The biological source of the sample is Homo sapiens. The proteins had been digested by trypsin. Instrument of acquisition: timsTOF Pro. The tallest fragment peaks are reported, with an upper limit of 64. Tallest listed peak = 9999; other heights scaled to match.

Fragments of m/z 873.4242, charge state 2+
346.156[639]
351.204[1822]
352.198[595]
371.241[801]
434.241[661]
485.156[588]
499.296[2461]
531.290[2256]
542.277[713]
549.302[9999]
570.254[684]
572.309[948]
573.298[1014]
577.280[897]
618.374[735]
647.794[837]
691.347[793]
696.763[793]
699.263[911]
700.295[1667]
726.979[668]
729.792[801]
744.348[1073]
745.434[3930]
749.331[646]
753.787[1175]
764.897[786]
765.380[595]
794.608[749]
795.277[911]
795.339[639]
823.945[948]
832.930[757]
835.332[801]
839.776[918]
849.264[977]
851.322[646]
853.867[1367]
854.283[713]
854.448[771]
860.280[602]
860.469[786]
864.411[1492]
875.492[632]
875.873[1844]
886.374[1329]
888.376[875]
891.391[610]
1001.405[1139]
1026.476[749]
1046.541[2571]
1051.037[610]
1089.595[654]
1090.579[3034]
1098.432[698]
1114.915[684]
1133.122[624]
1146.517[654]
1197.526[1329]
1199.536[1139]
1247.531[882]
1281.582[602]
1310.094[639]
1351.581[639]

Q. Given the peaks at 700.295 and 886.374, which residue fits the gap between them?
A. Observed 186.079, residue mass 186.079, matched to tryptophan (W).

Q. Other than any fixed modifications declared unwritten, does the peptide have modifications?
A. Yes, the peptide has trioxidation on C9.

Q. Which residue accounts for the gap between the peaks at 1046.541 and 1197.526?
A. Gap: 150.985 | Match: cysteine (C) with trioxidation | Residue mass: 150.994

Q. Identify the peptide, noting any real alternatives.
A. RTIQFVDWC(triox)PTGFK
Est. probability: 0.90

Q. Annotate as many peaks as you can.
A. 351.204: y3, 371.241: b3, 434.241: y4-H2O, 499.296: b4, 531.290: y5-H2O, 549.302: y5, 647.794: b10 2+, 700.295: y6, 745.434: b6, 860.469: b7, 864.411: precursor-H2O 2+, 886.374: y7, 1001.405: y8, 1046.541: b8, 1197.526: b9, 1247.531: y10